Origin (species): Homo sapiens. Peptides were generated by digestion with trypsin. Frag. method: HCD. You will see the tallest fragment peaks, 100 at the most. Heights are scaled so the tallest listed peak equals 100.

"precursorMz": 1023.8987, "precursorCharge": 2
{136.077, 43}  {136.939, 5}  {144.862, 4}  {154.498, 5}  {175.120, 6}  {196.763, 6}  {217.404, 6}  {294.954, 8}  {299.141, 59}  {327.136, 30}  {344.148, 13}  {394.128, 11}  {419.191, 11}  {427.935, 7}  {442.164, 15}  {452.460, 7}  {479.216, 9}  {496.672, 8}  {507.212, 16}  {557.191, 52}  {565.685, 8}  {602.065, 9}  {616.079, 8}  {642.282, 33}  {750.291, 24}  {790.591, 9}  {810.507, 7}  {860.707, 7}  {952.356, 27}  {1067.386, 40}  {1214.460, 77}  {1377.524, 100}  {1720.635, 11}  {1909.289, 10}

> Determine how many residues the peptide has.
Peptide length = 16 residues.

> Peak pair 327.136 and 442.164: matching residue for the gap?
The match is aspartate (D): gap 115.028, residue mass 115.027.

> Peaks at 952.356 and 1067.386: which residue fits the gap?
A difference of 115.030 is observed; it matches aspartate (D), residue mass 115.027.

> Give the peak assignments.
1377.524 -> y(11)+; 1214.460 -> y(10)+; 299.141 -> a(2)+; 557.191 -> b(4)+; 136.077 -> imm. Y; 1067.386 -> y(9)+; 327.136 -> b(2)+; 952.356 -> y(8)+; 750.291 -> y(6)+; 507.212 -> YDDI internal; 442.164 -> b(3)+; 344.148 -> DDI internal; 1720.635 -> y(14)+; 394.128 -> YDD internal; 419.191 -> y(3)+; 175.120 -> y(1)+

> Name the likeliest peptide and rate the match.
* YYDDIYFDSDSEDEDR: 0.99

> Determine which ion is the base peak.
What appears at m/z 1377.524 is y(11)+, namely the last 11 residues (YFDSDSEDEDR), charge 1+.